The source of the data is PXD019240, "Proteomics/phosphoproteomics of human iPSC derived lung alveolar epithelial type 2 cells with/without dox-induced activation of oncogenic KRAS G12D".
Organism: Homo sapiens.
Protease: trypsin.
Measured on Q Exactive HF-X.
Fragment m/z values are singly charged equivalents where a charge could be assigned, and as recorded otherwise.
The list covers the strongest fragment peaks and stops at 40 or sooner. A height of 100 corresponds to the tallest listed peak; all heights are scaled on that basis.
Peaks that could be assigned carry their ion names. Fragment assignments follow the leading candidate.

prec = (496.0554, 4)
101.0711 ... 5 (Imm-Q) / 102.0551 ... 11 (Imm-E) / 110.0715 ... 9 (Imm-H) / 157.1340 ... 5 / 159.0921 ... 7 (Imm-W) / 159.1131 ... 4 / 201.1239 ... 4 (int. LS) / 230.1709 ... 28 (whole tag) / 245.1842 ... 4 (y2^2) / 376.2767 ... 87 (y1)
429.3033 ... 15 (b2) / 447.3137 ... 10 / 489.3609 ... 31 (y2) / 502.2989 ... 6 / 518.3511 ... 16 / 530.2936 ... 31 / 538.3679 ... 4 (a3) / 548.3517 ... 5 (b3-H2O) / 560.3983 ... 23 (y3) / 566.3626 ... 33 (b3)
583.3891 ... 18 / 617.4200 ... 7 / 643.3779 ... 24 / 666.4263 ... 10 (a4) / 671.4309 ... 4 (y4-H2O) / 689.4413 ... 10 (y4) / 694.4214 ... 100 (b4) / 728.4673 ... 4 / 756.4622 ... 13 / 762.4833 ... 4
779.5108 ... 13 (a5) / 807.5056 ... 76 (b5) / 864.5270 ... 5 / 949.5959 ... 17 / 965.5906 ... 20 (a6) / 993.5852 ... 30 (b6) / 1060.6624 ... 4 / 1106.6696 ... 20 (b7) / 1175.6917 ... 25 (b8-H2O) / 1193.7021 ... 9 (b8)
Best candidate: K(tmt)AHQLWLSVEALK(tmt), probability 99%
Mods: a TMT 6/10/11-plex tag on K1 and a TMT 6/10/11-plex tag on K13; Formula: C87[13C]8H155N21[15N]2O22; Calculated monoisotopic mass: 1980.1926 Da; Error: -0.1 ppm; Matched intensity: 78%; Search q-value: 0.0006; From protein: MICOS complex subunit MIC60 (IMMT, Q16891); Species: Homo sapiens; Neutral mass: 1980.192 Da; Residues whose order the peaks leave open: K1-A2